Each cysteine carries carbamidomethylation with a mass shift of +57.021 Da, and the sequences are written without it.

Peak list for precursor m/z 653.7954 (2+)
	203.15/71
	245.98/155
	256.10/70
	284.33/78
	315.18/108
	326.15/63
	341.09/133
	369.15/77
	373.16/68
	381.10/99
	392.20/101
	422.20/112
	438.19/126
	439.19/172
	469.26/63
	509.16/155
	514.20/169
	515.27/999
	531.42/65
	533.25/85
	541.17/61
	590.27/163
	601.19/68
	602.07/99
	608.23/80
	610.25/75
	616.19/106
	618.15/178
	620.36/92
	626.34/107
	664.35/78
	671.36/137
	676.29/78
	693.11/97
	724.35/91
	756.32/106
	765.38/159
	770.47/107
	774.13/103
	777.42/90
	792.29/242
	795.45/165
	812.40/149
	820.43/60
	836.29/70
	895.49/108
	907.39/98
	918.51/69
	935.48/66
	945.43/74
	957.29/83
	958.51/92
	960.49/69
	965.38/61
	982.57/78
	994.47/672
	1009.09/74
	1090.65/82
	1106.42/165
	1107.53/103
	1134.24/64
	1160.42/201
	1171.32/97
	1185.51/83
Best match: SECCVGVPGDVK (secure, 99%)
Calculated monoisotopic mass: 1305.5693 Da
Matched intensity: 28%
Cleavages seen: 6 of 11
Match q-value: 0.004
Measured neutral mass: 1305.576 Da
Peak identities:
	203.15/71 (?)
	245.98/155 (?)
	256.10/70 (?)
	284.33/78 (?)
	315.18/108 (?)
	326.15/63 (?)
	341.09/133 (?)
	369.15/77 (?)
	373.16/68 (?)
	381.10/99 (?)
	392.20/101 (?)
	422.20/112 (?)
	438.19/126 (?)
	439.19/172 (?)
	469.26/63 (?)
	509.16/155 (a4)
	514.20/169 (?)
	515.27/999 (y5)
	531.42/65 (?)
	533.25/85 (?)
	541.17/61 (?)
	590.27/163 (?)
	601.19/68 (?)
	602.07/99 (?)
	608.23/80 (a5)
	610.25/75 (y11^2)
	616.19/106 (?)
	618.15/178 (b5-18)
	620.36/92 (?)
	626.34/107 (?)
	664.35/78 (?)
	671.36/137 (y7)
	676.29/78 (?)
	693.11/97 (b6)
	724.35/91 (?)
	756.32/106 (?)
	765.38/159 (?)
	770.47/107 (y8)
	774.13/103 (?)
	777.42/90 (?)
	792.29/242 (b7)
	795.45/165 (?)
	812.40/149 (?)
	820.43/60 (?)
	836.29/70 (?)
	895.49/108 (?)
	907.39/98 (?)
	918.51/69 (?)
	935.48/66 (?)
	945.43/74 (?)
	957.29/83 (?)
	958.51/92 (?)
	960.49/69 (?)
	965.38/61 (?)
	982.57/78 (?)
	994.47/672 (?)
	1009.09/74 (?)
	1090.65/82 (?)
	1106.42/165 (?)
	1107.53/103 (?)
	1134.24/64 (?)
	1160.42/201 (b11)
	1171.32/97 (?)
	1185.51/83 (?)

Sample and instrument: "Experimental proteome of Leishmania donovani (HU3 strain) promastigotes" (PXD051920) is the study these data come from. The sample is from Leishmania donovani. Sample conditions: strain: HU3; material: promastigote cells; time: mid-logarithmic growth phase; medium: RPMI with 10% fetal bovine serum and hemin. Proteolysis: trypsin. MS instrument: LTQ Orbitrap Velos. Fragment tolerance: 0.5 m/z.